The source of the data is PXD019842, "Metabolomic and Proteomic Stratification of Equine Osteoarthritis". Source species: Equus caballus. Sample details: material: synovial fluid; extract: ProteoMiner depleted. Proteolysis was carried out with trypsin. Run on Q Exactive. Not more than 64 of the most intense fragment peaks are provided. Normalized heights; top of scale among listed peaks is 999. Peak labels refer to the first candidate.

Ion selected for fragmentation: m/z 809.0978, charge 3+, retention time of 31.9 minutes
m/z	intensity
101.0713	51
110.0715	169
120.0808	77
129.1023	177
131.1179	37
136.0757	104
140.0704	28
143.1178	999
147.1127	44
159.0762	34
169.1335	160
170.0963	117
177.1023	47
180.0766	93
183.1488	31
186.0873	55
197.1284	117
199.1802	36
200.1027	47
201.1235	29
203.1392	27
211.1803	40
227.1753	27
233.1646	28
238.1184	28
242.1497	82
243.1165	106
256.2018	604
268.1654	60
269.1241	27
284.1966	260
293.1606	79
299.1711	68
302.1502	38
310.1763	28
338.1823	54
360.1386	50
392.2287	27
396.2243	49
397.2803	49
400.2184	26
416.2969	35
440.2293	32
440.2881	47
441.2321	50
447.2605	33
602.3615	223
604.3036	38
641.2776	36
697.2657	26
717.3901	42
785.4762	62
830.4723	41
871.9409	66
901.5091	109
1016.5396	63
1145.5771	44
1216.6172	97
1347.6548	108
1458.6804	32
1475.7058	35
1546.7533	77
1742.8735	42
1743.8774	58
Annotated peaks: y1 +K (147.1127), y3 +RL (416.2969), y5 +GE (602.3615), y6 +D (717.3901), y7 +I (830.4723), y8 +A (901.5091), y9 +D (1016.5396), y10 +E (1145.5771), y11 +A (1216.6172), y12 +M (1347.6548), y13 +Q (1475.7058), y14 +A (1546.7533), y16 +PV (1742.8735), y16 2+ (871.9409), b2 +[+57.0215]-IL (284.1966), b3 +L (397.2803), y1-H2O (129.1023), y13-NH3 (1458.6804), a1 (143.1178), a2 (256.2018), GT internal (159.0762), PV-CO internal (169.1335), QG internal (186.0873), PV internal (197.1284), LL-CO internal (199.1802), AQ internal (200.1027), LL internal (227.1753), LQ internal (242.1497), PVA internal (268.1654), LQG internal (299.1711), PVAQ internal (396.2243), LQGT internal (400.2184), Q immonium (101.0713), y16 M+1 (1743.8774)
First choice: [+57.0215]-ILLQGTPVAQMAEDAIDGERLK, favoured, 70%
Measured neutral mass: 2424.272 Da